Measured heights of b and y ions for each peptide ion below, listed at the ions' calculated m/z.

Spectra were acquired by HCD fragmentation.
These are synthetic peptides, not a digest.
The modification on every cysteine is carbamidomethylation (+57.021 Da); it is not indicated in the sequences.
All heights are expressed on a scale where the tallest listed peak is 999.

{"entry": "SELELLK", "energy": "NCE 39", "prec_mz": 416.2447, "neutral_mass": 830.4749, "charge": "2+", "peakList": [[147.113, 935, "y1"], [217.082, 718, "b2"], [260.197, 999, "y2"], [330.166, 70, "b3"], [373.281, 400, "y3"], [459.209, 22, "b4"], [502.324, 205, "y4"], [615.408, 188, "y5"], [744.450, 7, "y6"]]}

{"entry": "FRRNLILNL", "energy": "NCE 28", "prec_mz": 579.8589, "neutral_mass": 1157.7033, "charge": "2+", "peakList": [[132.102, 93, "y1"], [246.145, 525, "y2"], [287.664, 70, "b4++"], [304.177, 82, "b2"], [344.206, 144, "b5++"], [359.229, 244, "y3"], [400.748, 350, "b6++"], [457.290, 502, "b7++"], [460.278, 131, "b3"], [514.312, 999, "b8++"], [574.321, 105, "b4"], [687.405, 31, "b5"], [800.489, 46, "b6"], [855.541, 165, "y7"], [913.573, 41, "b7"]]}

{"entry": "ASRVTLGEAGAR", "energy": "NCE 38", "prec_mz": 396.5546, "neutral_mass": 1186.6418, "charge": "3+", "peakList": [[152.092, 9, "y3++"], [158.092, 271, "b3++"], [159.076, 186, "b2"], [175.119, 491, "y1"], [187.611, 20, "y4++"], [246.156, 111, "y2"], [258.150, 25, "b5++"], [303.178, 733, "y3"], [315.178, 340, "b3"], [343.203, 12, "b7++"], [374.215, 999, "y4"], [414.246, 109, "b4"], [503.257, 203, "y5"], [515.294, 455, "b5"], [558.810, 43, "y11++"], [560.279, 604, "y6"], [628.378, 89, "b6"], [673.363, 72, "y7"], [685.399, 254, "b7"], [774.410, 20, "y8"], [814.442, 110, "b8"]]}

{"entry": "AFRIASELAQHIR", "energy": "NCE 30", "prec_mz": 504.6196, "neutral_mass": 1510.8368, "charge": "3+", "peakList": [[175.119, 287, "y1"], [213.135, 88, "y3++"], [219.113, 45, "b2"], [277.164, 66, "y4++"], [288.203, 215, "y2"], [312.682, 218, "y5++"], [369.224, 143, "y6++"], [375.214, 38, "b3"], [388.208, 117, "b7++"], [425.262, 447, "y3"], [444.751, 85, "b8++"], [477.262, 57, "y8++"], [553.320, 619, "y4"], [559.335, 133, "b5"], [569.322, 34, "y10++"], [612.828, 57, "b11++"], [624.358, 754, "y5"], [646.367, 153, "b6"], [647.373, 85, "y11++"], [720.907, 39, "y12++"], [737.442, 153, "y6"], [775.410, 999, "b7"], [866.484, 28, "y7"], [888.494, 289, "b8"], [959.531, 136, "b9"], [1087.589, 76, "b10"]]}

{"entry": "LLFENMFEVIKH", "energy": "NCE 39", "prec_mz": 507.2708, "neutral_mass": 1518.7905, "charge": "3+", "peakList": [[156.077, 999, "y1"], [227.175, 200, "b2"], [248.666, 6, "y4++"], [284.172, 317, "y2"], [374.244, 17, "b3"], [386.721, 14, "y6++"], [397.256, 179, "y3"], [452.241, 18, "y7++"], [496.324, 120, "y4"], [503.286, 10, "b4"], [509.263, 24, "y8++"], [573.784, 8, "y9++"], [617.329, 22, "b5"], [625.367, 126, "y5"], [647.318, 13, "y10++"], [748.370, 13, "b6"], [772.435, 136, "y6"], [903.476, 41, "y7"], [1017.519, 56, "y8"], [1146.561, 35, "y9"]]}